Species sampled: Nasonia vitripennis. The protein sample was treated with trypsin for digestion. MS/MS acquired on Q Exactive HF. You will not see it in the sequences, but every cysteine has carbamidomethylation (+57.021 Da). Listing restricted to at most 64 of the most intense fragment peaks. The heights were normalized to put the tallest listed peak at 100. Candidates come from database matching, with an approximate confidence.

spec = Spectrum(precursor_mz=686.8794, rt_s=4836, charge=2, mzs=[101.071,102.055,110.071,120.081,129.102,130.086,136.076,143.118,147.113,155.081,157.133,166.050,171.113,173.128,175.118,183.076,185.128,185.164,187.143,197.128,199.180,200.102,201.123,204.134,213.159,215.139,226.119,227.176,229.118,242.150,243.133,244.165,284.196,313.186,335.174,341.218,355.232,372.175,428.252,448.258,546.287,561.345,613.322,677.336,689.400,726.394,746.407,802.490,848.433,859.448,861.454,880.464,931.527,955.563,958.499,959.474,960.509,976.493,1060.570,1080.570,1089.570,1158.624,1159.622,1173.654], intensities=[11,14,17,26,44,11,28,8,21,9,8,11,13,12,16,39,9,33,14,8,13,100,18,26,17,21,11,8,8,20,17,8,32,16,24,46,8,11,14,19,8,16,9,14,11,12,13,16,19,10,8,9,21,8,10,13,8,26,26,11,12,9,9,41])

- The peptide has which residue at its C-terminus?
  K = lysine.

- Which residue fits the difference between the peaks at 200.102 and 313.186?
  The residue mass of leucine or isoleucine (L/I) is 113.084, which matches the gap of 113.084.

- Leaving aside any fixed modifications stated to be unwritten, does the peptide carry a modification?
  Modifications to report: none.

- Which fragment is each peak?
  Imm-Q 101.071, Imm-E 102.055, y_1-H2O 129.102, y_1-NH3 130.086, y_1 147.113, b_2-NH3 183.076, b_2 200.102, y_2 204.134, b_3 313.186, y_3 335.174, internal LQL 355.232, internal LEE 372.175, y_4 448.258, y_5 561.345, y_6 689.400, y_7 802.490, y_8 931.527, y_9 1060.570, y_10 1173.654

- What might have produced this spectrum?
  AQLEELQLLMGK
Certainty: 0.99